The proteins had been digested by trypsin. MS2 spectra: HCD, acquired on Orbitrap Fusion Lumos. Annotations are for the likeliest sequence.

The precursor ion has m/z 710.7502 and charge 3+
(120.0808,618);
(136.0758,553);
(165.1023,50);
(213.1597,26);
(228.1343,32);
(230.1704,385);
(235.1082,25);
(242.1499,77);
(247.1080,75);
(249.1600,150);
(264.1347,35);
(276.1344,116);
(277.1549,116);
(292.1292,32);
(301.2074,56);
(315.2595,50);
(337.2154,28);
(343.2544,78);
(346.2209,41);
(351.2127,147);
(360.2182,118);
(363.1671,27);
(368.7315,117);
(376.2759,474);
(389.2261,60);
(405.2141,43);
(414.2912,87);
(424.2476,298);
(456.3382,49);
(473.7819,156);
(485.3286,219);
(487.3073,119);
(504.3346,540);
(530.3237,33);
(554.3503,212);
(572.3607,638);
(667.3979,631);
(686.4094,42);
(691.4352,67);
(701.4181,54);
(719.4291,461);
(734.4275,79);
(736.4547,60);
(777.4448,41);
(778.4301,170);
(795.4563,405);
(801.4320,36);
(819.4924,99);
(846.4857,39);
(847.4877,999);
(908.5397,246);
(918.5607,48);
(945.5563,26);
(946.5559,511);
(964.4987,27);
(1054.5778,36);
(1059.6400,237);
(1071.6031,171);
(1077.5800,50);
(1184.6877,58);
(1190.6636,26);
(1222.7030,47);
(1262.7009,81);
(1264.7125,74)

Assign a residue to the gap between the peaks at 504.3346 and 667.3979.
Peak-to-peak difference 163.0633; matches tyrosine (Y), residue mass 163.0633.

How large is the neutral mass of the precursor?
M = (m/z − 1.00728) × 3 = 2129.229 Da.

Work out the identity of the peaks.
120.0808 → immonium F
136.0758 → immonium Y
213.1597 → internal VL
228.1343 → internal QV
230.1704 → cleaved tag
235.1082 → internal SF
242.1499 → internal LQ
249.1600 → internal LY-CO
264.1347 → internal QY-CO
276.1344 → internal FQ
277.1549 → internal LY
292.1292 → internal QY
301.2074 → b1
363.1671 → internal SFQ
376.2759 → y1
405.2141 → internal YLQ
414.2912 → b2
485.3286 → b3
487.3073 → y2-NH3
504.3346 → y2
554.3503 → b4-H2O
572.3607 → b4
667.3979 → y3
691.4352 → a5
701.4181 → b5-H2O
719.4291 → b5
777.4448 → y4-H2O
778.4301 → y4-NH3
795.4563 → y4
819.4924 → a6
847.4877 → b6
908.5397 → y5
918.5607 → a7
946.5559 → b7
1054.5778 → y6-NH3
1059.6400 → b8
1071.6031 → y6
1184.6877 → y7
1222.7030 → b9

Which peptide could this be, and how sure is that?
[+229.1629]-ALASFQVLYLQYQK[+229.1629] (99%)

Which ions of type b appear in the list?
b1, b2, b3, b4, b5, b6, b7, b8 and b9.